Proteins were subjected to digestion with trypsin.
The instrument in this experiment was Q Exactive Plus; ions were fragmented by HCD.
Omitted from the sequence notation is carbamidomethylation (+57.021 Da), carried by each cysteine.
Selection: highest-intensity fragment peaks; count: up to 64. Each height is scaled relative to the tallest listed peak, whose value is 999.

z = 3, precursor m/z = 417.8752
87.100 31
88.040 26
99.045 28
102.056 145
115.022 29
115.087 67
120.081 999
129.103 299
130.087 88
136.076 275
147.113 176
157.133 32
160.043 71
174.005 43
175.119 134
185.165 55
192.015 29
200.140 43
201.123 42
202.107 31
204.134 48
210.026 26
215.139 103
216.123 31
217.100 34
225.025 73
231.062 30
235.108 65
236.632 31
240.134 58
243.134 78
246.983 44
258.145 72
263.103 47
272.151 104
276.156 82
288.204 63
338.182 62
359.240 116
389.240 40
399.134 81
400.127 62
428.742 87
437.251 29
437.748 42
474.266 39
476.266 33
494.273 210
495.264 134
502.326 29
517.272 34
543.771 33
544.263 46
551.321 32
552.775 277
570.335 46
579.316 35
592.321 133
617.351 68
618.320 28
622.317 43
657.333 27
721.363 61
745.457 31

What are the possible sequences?
FDDEKDLIEK (secure, 99%)

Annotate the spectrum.
147.11 is y1 | 276.16 is y2 | 389.24 is y3 | 502.33 is y4 | 617.35 is y5 | 437.75 is y7(2+) | 495.26 is y8(2+) | 552.78 is y9(2+) | 263.10 is b2 | 129.10 is y1-18 | 130.09 is y1-17 | 258.15 is y2-18 | 428.74 is y7-18(2+) | 543.77 is y9-18(2+) | 544.26 is y9-17(2+) | 235.11 is a2 | 215.14 is internal IE-28 | 231.06 is internal DD | 243.13 is internal IE | 88.04 is immonium D | 102.06 is immonium E | 120.08 is immonium F

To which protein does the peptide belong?
lactoylglutathione lyase (WBGene00114856, A0A2A6CJ25, Pristionchus pacificus), residues 614 to 623.

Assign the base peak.
Identity of m/z 120.081: immonium F - the immonium ion of phenylalanine.